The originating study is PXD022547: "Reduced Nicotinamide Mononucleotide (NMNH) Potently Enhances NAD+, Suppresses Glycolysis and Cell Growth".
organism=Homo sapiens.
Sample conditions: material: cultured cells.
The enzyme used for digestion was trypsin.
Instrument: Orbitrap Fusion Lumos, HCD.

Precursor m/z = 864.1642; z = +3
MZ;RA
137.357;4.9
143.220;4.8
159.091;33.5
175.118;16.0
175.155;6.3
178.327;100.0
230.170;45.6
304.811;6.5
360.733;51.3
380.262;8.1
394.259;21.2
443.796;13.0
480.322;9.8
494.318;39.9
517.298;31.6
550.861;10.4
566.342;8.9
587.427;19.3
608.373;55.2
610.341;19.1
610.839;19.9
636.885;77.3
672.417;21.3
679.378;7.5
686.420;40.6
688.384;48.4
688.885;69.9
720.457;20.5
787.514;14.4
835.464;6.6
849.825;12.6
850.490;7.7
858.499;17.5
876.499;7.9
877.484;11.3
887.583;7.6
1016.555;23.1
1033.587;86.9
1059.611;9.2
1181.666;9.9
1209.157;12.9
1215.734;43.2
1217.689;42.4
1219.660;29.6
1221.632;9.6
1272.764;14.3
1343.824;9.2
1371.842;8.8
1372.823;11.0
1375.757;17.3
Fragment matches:
175.118: y_1
720.457: y_4
360.733: y_4^2
1033.587: y_7
517.298: y_7^2
1219.660: y_8
610.341: y_8^2
1375.757: y_10
688.384: y_10^2
587.427: b_1
787.514: b_3
394.259: b_3^2
443.796: b_4^2
494.318: b_5^2
550.861: b_6^2
1215.734: b_7
608.373: b_7^2
1272.764: b_8
636.885: b_8^2
1371.842: b_9
686.420: b_9^2
1016.555: y_7-17
679.378: y_10-18^2
858.499: prec-17^3
159.091: immonium W
230.170: intact tag
610.839: y_8^2 isotope
688.885: y_10^2 isotope
First choice: [TMT6plex]-K[TMT6plex]AEVTLDGVWPTDK[TMT6plex]TSR, confident
PTMs: a TMT 6/10/11-plex tag on the N-terminus, a TMT 6/10/11-plex tag on K1 and a TMT 6/10/11-plex tag on K14 | Chemical formula: C107[13C]12H195N26[15N]3O34 | Mass error: -1.0 ppm | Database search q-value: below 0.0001 | From protein: Nuclear pore complex protein Nup98-Nup96 (NUP98, P52948) | Residues: 818-834 | Species: Homo sapiens | Observed mass: 2589.471 Da | Residues whose order the peaks leave open: A2-E3, P11-D13, K14-S16